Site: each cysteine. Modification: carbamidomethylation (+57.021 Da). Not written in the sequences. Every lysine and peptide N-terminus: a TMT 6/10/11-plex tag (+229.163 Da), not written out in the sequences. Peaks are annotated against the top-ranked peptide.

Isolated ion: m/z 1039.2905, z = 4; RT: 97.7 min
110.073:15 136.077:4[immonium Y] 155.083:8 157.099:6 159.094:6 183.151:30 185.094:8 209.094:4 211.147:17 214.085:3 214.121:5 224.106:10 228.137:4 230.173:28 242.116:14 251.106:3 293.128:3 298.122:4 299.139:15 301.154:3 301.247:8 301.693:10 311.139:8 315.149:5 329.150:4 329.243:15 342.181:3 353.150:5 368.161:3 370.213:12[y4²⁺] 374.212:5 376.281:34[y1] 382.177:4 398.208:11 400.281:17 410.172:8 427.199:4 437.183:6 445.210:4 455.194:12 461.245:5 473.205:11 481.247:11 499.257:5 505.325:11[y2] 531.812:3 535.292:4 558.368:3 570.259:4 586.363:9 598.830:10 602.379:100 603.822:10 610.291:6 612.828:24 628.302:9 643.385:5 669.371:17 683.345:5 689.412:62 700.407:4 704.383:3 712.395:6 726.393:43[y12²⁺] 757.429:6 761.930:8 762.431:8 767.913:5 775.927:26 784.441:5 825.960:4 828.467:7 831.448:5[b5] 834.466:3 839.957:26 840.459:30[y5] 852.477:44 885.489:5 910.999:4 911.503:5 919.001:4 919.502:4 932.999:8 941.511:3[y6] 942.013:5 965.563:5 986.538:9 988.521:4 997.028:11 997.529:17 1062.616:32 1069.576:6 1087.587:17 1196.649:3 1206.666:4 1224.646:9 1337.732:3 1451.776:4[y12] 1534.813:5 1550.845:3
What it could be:
- IQNVM[Oxidation]NAQEGDSLPVSAFVGREDGTVPVGTTAYEK (weak, 60%)
Precursor neutral mass: 4153.133 Da

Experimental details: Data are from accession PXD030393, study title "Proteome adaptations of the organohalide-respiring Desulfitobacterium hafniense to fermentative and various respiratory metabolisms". The sample was taken from Desulfitobacterium hafniense DCB-2. Experimental condition: strain: DCB-2; material: cells; extract: OFF-Gel peptide fraction; fraction: 05. enzyme=trypsin. The instrument was Orbitrap Fusion Lumos, and the fragmentation method was HCD.